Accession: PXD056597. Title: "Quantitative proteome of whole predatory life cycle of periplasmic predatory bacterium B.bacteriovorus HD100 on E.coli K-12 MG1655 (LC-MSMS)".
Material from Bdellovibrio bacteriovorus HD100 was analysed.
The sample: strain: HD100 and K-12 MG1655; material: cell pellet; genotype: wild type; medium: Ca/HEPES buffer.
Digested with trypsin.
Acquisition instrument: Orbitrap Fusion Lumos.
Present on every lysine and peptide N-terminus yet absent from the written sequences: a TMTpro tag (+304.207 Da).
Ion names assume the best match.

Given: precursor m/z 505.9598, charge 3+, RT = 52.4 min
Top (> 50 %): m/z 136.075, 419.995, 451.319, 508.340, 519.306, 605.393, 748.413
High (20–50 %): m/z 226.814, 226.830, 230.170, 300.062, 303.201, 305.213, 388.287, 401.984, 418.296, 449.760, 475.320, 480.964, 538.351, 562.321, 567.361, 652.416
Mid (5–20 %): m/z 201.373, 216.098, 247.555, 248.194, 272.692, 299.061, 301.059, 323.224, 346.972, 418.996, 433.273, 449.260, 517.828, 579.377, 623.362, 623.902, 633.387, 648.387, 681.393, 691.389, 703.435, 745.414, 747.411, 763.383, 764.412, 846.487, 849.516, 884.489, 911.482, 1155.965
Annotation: 451.319 (y1) | 508.340 (y2) | 605.393 (y3) | 303.201 (y3²⁺) | 418.296 (b1) | 633.387 (b3) | 748.413 (b4) | 911.482 (b5) | 136.075 (imm(Y)) | 305.213 (tag ion)
Peptide call: LSQDYPGK
P(correct): 0.99
Next best: nothing close
Precursor mass error: -0.9 ppm
Bonds covered: 6 of 7
Protein: uroporphyrinogen decarboxylase (hemE, Q6MHT6)
Residues the ladder does not order: S2-Q3